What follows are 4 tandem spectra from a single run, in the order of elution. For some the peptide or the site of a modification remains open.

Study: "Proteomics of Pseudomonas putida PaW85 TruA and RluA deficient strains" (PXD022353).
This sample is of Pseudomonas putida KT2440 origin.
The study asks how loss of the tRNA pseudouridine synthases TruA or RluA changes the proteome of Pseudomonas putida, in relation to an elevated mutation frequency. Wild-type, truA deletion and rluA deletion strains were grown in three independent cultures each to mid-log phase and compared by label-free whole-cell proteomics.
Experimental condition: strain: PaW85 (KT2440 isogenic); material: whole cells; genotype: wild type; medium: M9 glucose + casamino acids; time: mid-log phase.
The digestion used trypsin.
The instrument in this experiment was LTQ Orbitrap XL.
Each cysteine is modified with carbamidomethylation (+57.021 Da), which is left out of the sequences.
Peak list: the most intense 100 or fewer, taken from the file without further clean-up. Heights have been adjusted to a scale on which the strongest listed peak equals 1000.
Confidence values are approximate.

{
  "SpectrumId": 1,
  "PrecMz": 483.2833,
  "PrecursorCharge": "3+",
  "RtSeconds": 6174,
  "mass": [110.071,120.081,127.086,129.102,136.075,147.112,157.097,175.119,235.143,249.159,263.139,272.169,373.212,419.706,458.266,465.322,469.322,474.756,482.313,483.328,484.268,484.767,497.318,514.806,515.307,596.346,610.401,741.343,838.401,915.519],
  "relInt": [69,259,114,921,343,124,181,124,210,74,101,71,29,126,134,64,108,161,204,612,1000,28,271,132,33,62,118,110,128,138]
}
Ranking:
#1 GVVYLGAGKVEVQK at M+1 (strong)
Chemical formula: C66H111N17O19
Protein: Formaldehyde dehydrogenase (fdhA, Q88R06)
Location: 6-19
Stretches of unproven order: G1-V2, V3-Y4, G6-Q13
Matched peaks:
- 147.112: y1
- 915.519: y9
- 458.266: y9 2+
- 514.806: y10 2+
- 157.097: b2
- 129.102: a2
- 235.143: int VY-CO
- 263.139: int VY
- 136.075: Imm-Y
- 515.307: y10 2+ isotope

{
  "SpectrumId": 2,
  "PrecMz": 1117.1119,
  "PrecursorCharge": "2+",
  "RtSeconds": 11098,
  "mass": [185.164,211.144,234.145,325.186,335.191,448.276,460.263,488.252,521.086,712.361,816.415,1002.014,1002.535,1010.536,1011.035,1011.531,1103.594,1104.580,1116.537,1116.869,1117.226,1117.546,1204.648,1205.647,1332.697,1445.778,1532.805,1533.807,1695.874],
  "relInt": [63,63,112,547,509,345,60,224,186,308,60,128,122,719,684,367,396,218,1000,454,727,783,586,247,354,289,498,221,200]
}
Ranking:
#1 IVPLNYSLQTGEQVEIITSK at M+1 (very strong)
Chemical formula: C100H166N24O33
Protein: GTP pyrophosphokinase (relA, Q88MB8)
Location: 458-477
Stretches of unproven order: I1-V2, P3-N5, G11-I16, S19-K20
Matched peaks:
- 234.145: y2
- 335.191: y3
- 448.276: y4
- 1103.594: y10
- 1204.648: y11
- 1332.697: y12
- 1445.778: y13
- 1532.805: y14
- 1695.874: y15
- 1010.536: y18 2+
- 1002.014: y18-NH3 2+
- 185.164: a2
- 211.144: int PL
- 325.186: int PLN
- 488.252: int PLNY
- 1011.035: y18 2+ isotope
- 1011.531: y18 2+ 2nd isotope
- 1205.647: y11 isotope
- 1533.807: y14 isotope

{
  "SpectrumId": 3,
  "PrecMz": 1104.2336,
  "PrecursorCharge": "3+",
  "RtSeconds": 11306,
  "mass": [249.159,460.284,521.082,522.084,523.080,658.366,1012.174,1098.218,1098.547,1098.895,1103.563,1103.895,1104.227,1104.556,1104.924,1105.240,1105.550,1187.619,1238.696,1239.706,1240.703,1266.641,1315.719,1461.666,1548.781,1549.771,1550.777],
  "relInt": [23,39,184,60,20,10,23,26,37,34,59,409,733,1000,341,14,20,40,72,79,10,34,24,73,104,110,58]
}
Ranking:
#1 YIVNDTQYRIPCGLDSVKEQELIDLTAR at M+1 (weak)
Matched peaks:
- 460.284: y4
- 1187.619: y10
- 1315.719: y11
- 658.366: y11 2+
- 1266.641: b10
- 249.159: a2
- 1098.218: prec-NH3 3+
- 1103.895: prec 3+
- 1098.547: prec-NH3 3+ isotope
- 1104.227: prec 3+ isotope
- 1104.556: prec 3+ 2nd isotope

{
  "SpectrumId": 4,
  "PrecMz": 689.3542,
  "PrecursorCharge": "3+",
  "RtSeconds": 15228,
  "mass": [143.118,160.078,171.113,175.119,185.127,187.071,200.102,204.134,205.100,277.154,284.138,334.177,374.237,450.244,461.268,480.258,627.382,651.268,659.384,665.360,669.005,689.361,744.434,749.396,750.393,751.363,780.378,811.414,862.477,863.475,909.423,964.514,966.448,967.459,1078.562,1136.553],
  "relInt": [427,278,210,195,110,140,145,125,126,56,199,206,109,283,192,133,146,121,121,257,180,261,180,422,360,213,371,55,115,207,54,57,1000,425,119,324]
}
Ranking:
#1 MTPWLTVVGIGEDGFSGLGK at M+2 (strong)
Chemical formula: C94H146N22O28S
Protein: Precorrin-6Y C(5,15)-methyltransferase (cobL, Q88DJ5)
Location: 1-20
Stretches of unproven order: M1-V8, G9-I10, G14-F15, G17-L18, G19-K20
Matched peaks:
- 204.134: y2
- 374.237: y4
- 461.268: y5
- 665.360: y7
- 780.378: y8
- 909.423: y9
- 966.448: y10
- 1136.553: y12
- 811.414: b7-H2O
- 205.100: a2
- 967.459: y10 isotope